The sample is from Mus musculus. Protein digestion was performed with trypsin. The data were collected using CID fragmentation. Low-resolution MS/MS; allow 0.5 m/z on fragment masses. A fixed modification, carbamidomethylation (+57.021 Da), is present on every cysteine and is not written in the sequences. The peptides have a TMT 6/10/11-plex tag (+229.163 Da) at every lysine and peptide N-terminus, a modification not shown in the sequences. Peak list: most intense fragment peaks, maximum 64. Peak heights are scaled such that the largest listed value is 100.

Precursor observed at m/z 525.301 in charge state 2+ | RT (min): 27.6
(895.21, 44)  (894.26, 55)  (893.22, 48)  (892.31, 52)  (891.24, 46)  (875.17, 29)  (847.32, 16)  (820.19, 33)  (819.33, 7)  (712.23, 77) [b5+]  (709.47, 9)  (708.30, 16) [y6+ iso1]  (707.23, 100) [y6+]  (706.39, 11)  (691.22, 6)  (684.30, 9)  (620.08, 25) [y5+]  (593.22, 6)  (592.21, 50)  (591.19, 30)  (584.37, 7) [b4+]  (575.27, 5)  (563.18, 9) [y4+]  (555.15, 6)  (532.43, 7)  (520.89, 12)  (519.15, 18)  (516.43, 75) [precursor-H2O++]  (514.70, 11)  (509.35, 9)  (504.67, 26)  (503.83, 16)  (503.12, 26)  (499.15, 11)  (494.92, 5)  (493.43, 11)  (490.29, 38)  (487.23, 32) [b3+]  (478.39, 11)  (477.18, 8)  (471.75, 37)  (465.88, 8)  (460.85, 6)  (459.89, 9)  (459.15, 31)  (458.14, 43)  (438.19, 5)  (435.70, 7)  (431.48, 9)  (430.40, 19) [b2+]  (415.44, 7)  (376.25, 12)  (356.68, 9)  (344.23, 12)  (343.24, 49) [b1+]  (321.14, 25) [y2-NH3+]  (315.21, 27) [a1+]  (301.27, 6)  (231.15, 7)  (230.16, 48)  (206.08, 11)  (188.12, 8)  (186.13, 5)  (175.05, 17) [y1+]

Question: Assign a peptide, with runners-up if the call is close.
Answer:
1. ISGPQYR [98%]